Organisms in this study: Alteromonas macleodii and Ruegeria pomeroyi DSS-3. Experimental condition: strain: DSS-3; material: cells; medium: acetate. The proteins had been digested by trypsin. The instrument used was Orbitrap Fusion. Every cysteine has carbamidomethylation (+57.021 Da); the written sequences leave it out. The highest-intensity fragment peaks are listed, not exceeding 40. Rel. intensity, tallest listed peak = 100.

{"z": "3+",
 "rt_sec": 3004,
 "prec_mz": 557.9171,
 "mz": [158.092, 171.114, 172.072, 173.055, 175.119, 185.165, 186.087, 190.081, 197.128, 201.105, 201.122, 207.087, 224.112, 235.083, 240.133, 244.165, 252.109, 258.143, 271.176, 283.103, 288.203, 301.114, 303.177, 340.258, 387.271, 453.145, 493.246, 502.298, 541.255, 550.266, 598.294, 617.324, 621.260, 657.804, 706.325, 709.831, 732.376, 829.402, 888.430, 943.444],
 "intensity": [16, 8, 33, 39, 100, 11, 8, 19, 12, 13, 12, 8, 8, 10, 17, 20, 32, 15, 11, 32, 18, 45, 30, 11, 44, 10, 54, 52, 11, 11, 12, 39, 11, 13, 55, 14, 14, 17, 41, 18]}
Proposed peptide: DGQINHNM(ox)EDDVIR, near certain, 99%
PTMs: oxidation on M8 | Formula: C66H106N22O27S | Error: -1.4 ppm | Share of listed intensity explained: 52% | Bonds covered: 7 of 13 | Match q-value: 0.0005 | Source protein: NAD(P) transhydrogenase subunit alpha (pntA, Q5LPM8) | Observed mass: 1670.729 Da
Marked peaks:
y1	175.119
y2	288.203
y3	387.271
y4	502.298
y5	617.324
b2	173.055
b3	301.114
y1-NH3	158.092
y2-NH3	271.176
y7-CH4SO	829.402
y8-CH4SO	943.444
y10-NH3 2+	621.260
b3-H2O	283.103
int. GQ	186.087
int. NH-CO	224.112
int. NH	252.109